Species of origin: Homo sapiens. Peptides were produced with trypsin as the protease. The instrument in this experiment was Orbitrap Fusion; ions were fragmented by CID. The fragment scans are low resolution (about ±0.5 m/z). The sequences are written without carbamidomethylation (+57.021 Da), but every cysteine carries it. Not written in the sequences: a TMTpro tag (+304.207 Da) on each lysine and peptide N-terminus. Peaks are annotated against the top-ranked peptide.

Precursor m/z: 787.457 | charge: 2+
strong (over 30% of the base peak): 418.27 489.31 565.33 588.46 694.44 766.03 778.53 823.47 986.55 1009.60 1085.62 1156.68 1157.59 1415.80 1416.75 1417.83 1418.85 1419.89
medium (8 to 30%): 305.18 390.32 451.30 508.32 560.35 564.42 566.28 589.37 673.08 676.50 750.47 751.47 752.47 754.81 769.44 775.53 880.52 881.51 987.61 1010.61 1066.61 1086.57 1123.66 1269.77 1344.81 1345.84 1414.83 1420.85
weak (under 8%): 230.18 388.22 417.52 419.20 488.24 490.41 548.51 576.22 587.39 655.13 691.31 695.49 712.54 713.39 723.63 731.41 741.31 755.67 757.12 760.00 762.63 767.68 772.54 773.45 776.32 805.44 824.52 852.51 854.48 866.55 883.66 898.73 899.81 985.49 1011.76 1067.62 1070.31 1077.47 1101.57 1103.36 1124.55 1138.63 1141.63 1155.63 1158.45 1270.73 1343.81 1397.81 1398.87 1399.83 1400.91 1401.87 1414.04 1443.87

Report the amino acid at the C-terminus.
Residue: lysine (K).

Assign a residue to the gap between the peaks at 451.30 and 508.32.
A residue mass of 57.02, that of glycine (G), matches the observed gap of 57.02.

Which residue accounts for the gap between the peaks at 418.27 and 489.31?
A difference of 71.04 is observed; it matches alanine (A), residue mass 71.04.

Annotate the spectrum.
{"390.32": "a1", "418.27": "b1", "419.20": "b1 M+1", "451.30": "y1", "489.31": "b2", "508.32": "y2", "560.35": "a3", "565.33": "y3", "566.28": "y3 M+1", "588.46": "b3", "589.37": "b3 M+1", "676.50": "y4-H2O", "694.44": "y4", "695.49": "y4 M+1", "751.47": "b4", "752.47": "b4 M+1", "778.53": "precursor-H2O^2+", "805.44": "y5-H2O", "823.47": "y5", "824.52": "y5 M+1", "852.51": "a5", "880.52": "b5", "881.51": "b5 M+1", "986.55": "y6", "987.61": "y6 M+1", "1009.60": "b6", "1010.61": "b6 M+1", "1066.61": "b7", "1085.62": "y7", "1086.57": "y7 M+1", "1123.66": "b8", "1124.55": "b8 M+1", "1138.63": "y8-H2O", "1156.68": "y8", "1157.59": "y8 M+1"}

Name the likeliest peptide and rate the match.
IAVYEEGGK
Match probability: 0.99
Competing matches: n/a

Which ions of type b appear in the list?
b1, b2, b3, b4, b5, b6, b7 and b8.

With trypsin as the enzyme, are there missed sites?
None.

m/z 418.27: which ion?
The annotation at m/z 418.27 is b1, which stands for the first residue (I), charge 1+.

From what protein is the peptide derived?
1-phosphatidylinositol 4,5-bisphosphate phosphodiesterase beta-1 (PLCB1, Q9NQ66), residues 747 to 755.